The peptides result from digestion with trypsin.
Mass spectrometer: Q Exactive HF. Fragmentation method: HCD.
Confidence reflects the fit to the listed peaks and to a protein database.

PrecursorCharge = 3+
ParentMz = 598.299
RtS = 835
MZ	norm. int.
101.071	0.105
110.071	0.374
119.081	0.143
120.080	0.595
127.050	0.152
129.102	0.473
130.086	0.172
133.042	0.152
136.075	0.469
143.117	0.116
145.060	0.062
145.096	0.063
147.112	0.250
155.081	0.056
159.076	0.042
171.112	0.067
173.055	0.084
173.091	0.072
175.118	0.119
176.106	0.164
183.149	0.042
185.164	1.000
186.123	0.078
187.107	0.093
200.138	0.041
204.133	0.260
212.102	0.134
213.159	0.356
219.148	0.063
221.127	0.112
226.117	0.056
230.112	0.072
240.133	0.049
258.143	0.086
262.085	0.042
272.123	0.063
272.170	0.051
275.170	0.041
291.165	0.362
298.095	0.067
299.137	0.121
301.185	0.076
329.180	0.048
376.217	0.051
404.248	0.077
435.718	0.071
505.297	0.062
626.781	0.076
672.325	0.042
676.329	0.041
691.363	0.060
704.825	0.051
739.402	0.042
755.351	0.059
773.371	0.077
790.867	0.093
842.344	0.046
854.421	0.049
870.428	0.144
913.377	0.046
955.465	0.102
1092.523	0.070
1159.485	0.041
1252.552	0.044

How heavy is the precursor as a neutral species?
Using (m/z − 1.00728) × 3, the mass is 1791.875 Da.

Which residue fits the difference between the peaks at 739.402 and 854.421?
The separation is 115.019, consistent with aspartate (D) at residue mass 115.027.

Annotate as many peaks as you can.
y1 (147.112); y2 (204.133); y3 (291.165); y4 (404.248); y5 (505.297); y7 (739.402); y8 (854.421); y9 (955.465); y10 (1092.523); y11 (1252.552); y11²⁺ (626.781); y13²⁺ (704.825); y14²⁺ (755.351); y15²⁺ (790.867); b2 (213.159); y1-H2O (129.102); y1-NH3 (130.086); y2-H2O (186.123); y2-NH3 (187.107); a2 (185.164); internal SG-H2O (127.050); internal VA-CO (143.117); internal SG (145.060); internal AT-CO (145.096); internal AT-H2O (155.081); internal TG (159.076); internal VA (171.112); internal AT (173.091); internal ATG-H2O (212.102); internal ATG (230.112); internal TGV-H2O (240.133); internal TGV (258.143); internal C[+57.0215]H (298.095); internal VATG (329.180); imm(H) (110.071); imm(C(cam)) (133.042); imm(Y) (136.075)

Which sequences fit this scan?
IVATGVC[+57.0215]HTDAYTLSGK (99%)

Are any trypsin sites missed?
None present.